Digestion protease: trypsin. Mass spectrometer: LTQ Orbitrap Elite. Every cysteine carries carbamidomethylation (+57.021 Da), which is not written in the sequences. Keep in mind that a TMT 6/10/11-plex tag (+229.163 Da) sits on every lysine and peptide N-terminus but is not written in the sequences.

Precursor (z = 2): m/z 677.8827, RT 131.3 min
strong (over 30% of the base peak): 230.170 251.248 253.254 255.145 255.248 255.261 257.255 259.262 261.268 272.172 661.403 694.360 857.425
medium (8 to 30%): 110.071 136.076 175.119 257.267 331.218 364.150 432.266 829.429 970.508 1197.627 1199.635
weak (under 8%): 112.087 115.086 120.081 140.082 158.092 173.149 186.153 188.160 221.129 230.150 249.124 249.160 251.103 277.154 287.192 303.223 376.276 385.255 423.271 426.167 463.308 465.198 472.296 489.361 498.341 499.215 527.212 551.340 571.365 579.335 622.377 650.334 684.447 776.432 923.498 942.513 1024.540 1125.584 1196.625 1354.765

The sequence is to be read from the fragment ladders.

A precursor at m/z 677.8827 with charge 2+ means a neutral mass of 1353.751 Da.

y series, C-terminal residue first, counted from water plus a proton (19.018):
y1 175.119: +156.101 = R
y2 272.172: +97.053 = P
y3 385.255: +113.083 = L/I
y4 498.341: +113.086 = L/I
y5 661.403: +163.062 = Y
y6 776.432: +115.029 = D
y7 923.498: +147.066 = F
y8 1024.540: +101.042 = T
Subtract the last y ion from the whole peptide (MH+): 330.22 = T with the terminal +229.16

b fragments, read from the N-terminus, starting with one proton (1.007):
b1 331.218: +330.211 = T with the terminal +229.16
b2 432.266: +101.048 = T
b3 579.335: +147.069 = F
b4 694.360: +115.025 = D
b5 857.425: +163.065 = Y
b6 970.508: +113.083 = L/I
From the last b ion to the whole peptide (MH+ - H2O): 366.24 = a gap that this step does not resolve

Record: peptide TTFDYIIPR, matched; mass 1353.750 Da, calculated. These steps cannot tell L from I.

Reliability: high
Fragment annotation: 175.119 y1 +R, 272.172 y2 +P, 385.255 y3 +I, 498.341 y4 +I, 661.403 y5 +Y, 776.432 y6 +D, 923.498 y7 +F, 1024.540 y8 +T, 331.218 b1 +T, 432.266 b2 +T, 579.335 b3 +F, 694.360 b4 +D, 857.425 b5 +Y, 970.508 b6 +I, 158.092 y1-NH3, 255.145 y2-NH3, 303.223 a1, 551.340 a3, 829.429 a5, 942.513 a6, 1354.765 precursor, 364.150 internal TFD, 426.167 internal FDY, 527.212 internal TFDY, 112.087 imm. R-NH3, 120.081 imm. F, 136.076 imm. Y, 230.170 tag ion